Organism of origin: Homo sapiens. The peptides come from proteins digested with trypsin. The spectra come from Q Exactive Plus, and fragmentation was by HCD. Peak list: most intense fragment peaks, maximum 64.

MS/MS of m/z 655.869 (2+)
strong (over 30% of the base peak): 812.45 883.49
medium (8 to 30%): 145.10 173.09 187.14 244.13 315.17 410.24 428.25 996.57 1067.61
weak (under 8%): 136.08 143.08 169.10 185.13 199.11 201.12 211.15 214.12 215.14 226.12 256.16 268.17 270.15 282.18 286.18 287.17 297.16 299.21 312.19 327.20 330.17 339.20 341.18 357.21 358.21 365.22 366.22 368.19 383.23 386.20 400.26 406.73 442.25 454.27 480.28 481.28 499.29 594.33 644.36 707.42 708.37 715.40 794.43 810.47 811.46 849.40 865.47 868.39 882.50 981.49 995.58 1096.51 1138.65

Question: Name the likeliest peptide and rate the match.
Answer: TAAALAPASLTSAR[+10.0083]
Confidence: 99%
Also possible: none

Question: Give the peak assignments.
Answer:
143.08	int AA
145.10	a2
169.10	int AP
173.09	b2
185.13	y1
187.14	int LT-CO
201.12	int SL
214.12	int AAA
215.14	int LT
226.12	b3-H2O
244.13	b3
256.16	y2
282.18	int LAP
287.17	a4
297.16	b4-H2O
315.17	b4
327.20	int AAAL
400.26	a5
406.73	y8++
410.24	b5-H2O
428.25	b5
442.25	y9++
481.28	b6-H2O
499.29	b6
644.36	y6
715.40	y7
794.43	y8-H2O
812.45	y8
865.47	y9-H2O
883.49	y9
996.57	y10
1067.61	y11
1138.65	y12

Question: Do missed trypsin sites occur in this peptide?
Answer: No.

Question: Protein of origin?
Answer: Serine/arginine repetitive matrix protein 2 (SRRM2, Q9UQ35), residues 2357 to 2370.

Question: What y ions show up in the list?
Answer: y1, y2, y6, y7, y8, y9, y10, y11 and y12.